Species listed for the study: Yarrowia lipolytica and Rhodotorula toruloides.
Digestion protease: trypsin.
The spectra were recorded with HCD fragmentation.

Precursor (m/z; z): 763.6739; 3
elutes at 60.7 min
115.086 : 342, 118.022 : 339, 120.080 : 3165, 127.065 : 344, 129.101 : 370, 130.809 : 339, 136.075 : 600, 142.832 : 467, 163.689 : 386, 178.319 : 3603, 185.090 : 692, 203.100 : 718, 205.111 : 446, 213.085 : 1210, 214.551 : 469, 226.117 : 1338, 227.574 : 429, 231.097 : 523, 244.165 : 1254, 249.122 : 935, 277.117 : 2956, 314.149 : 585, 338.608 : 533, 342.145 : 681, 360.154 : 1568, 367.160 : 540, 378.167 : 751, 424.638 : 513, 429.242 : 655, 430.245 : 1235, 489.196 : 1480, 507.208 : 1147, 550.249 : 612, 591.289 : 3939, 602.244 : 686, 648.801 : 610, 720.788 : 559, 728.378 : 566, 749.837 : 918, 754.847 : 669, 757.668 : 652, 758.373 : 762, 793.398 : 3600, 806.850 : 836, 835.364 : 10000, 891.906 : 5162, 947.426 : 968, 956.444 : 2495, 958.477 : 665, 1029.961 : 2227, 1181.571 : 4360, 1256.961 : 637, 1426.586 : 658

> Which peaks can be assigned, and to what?
244.165 y2
430.245 y3
793.398 y6
1181.571 y9
591.289 y9++
648.801 y10++
749.837 y12++
806.850 y13++
835.364 y14++
891.906 y15++
1029.961 y17++
231.097 b2
378.167 b3
507.208 b4
129.101 y1-H2O
947.426 y16-H2O++
213.085 b2-H2O
360.154 b3-H2O
489.196 b4-H2O
203.100 a2
757.668 prec-H2O+++
226.117 int(PQ)
249.122 int(TF)
277.117 int(FE)
120.080 imm. F
136.075 imm. Y

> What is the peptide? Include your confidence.
ETFEIGNDSDPQYPEHWPK, 99%

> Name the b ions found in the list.
b2, b3 and b4.

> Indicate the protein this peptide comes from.
RHTO0S06e04412g1_1 (RHTO0S_06e04412g, A0A061AVN5, Rhodotorula toruloides), residues 112 to 130 (shared; other genes: 1).